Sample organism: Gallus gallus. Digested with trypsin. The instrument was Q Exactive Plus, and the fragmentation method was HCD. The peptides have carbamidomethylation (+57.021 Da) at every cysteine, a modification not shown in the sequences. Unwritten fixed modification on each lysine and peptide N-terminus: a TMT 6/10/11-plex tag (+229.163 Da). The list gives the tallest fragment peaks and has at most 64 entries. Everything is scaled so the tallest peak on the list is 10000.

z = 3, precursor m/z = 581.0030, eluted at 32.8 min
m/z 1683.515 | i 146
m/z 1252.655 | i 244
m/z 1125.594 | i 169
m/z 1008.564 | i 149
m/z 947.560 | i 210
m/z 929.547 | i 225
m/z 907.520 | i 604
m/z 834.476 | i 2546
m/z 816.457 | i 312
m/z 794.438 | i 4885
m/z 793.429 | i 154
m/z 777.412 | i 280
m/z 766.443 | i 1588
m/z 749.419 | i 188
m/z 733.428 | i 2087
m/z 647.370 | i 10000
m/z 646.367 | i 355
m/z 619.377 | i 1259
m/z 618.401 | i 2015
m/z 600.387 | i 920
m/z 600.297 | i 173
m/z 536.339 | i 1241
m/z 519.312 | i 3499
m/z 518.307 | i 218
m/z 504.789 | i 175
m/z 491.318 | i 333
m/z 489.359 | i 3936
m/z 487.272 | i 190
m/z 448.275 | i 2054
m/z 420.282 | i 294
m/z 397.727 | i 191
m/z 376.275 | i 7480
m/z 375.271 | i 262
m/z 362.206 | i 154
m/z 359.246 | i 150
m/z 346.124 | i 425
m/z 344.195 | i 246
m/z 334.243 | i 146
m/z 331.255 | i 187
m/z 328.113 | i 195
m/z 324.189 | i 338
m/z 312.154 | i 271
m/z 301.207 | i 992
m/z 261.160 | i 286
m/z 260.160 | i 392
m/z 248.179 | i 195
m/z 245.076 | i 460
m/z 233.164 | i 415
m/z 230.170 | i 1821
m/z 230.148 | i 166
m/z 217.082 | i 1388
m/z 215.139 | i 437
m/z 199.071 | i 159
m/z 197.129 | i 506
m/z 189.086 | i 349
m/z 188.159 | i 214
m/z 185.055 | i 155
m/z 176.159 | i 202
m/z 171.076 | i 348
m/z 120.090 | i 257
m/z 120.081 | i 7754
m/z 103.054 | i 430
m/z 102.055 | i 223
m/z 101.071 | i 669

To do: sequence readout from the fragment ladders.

Precursor (3+) at m/z 581.0030: neutral mass 1739.987 Da.

With water plus a proton (19.018) as the starting point, the y ladder from the C-terminus reads:
y1 376.275: +357.257 = K(+229.16)
y2 489.359: +113.084 = L/I
y3 618.401: +129.042 = E
y4 733.428: +115.027 = D
y5 834.476: +101.048 = T
y6 947.560: +113.084 = L/I
What remains between the final y ion and the whole peptide (MH+)? 793.43 = residues not identified by this step

The b-ion series, read from the N-terminus, with a start of 1.007 (one proton):
b1 301.207: +300.200 = A with the terminal +229.16
b2 448.275: +147.068 = F
b3 519.312: +71.037 = A
b4 647.370: +128.058 = Q
b5 794.438: +147.068 = F
b6 907.520: +113.082 = L/I
b7 1008.564: +101.044 = T

AFAQFLTDEIK, calculated mass 1739.986 Da, is the peptide that was matched. The mass differences alone cannot distinguish L from I.

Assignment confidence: firm, 99%
What each peak is: b4+ 647.370, Imm-F 120.081, y1+ 376.275, b5+ 794.438, y2+ 489.359, b3+ 519.312, y5+ 834.476, y4+ 733.428, b2+ 448.275, y3+ 618.401, cleaved tag 230.170, a5+ 766.443, int TD 217.082, a4+ 619.377, b1+ 301.207, y3-H2O+ 600.387, Imm-Q 101.071, b6+ 907.520, int LT-H2O 197.129, int DE 245.076, int LT 215.139, int TDE 346.124, int FL-CO 233.164, int TD-CO 189.086, a3+ 491.318, a2+ 420.282, int FL 261.160, b5-NH3+ 777.412, int FLT-H2O 344.195, y6-H2O+ 929.547, Imm-E 102.055, y6+ 947.560, int TDE-H2O 328.113, int TD-H2O 199.071, int FLT 362.206, y1-NH3+ 359.246, b7+ 1008.564